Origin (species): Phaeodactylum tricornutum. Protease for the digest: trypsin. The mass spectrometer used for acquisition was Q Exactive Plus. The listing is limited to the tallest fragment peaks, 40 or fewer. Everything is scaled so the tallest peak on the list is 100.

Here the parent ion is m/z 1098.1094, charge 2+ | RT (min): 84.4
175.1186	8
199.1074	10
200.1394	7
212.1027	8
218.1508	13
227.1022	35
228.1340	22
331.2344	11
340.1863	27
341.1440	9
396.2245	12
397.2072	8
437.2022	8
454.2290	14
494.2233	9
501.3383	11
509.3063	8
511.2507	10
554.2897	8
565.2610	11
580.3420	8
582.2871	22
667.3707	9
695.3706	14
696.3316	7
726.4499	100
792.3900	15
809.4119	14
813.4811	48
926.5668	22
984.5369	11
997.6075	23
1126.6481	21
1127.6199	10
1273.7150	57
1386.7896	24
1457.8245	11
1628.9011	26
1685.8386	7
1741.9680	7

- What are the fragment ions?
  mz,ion
218.1508,y(2) +AK
331.2344,y(3) +L
501.3383,y(5) +GI
726.4499,y(8) +PGA
813.4811,y(9) +S
926.5668,y(10) +L
997.6075,y(11) +A
1126.6481,y(12) +E
1273.7150,y(13) +F
1386.7896,y(14) +I
1457.8245,y(15) +A
1628.9011,y(17) +GN
1741.9680,y(18) +L
984.5369,y(20)(2+) +PE
228.1340,b(2) +IN
454.2290,b(4) +PE
809.4119,b(8)
437.2022,b(4)-NH3
792.3900,b(8)-NH3
200.1394,a(2)
199.1074,internal PE-CO
212.1027,internal NP
227.1022,internal PE
340.1863,internal PEL
341.1440,internal NPE
396.2245,internal PGAGI
397.2072,internal PELG
509.3063,internal PGAGIL
511.2507,internal PELGN
582.2871,internal PELGNA

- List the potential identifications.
  - INPELGNAIFEALSPGAGILAK, 0.99

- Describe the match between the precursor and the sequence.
  Calculated m/z: 1098.1072; error: +2.0 ppm.

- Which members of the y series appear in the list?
  y2, y3, y5, y8, y9, y10, y11, y12, y13, y14, y15, y17, y18 and y20.

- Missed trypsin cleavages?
  Count: 0.

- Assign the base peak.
  m/z: 726.4499 | Ion: y(8) | Description: the last 8 residues (PGAGILAK), charge 1+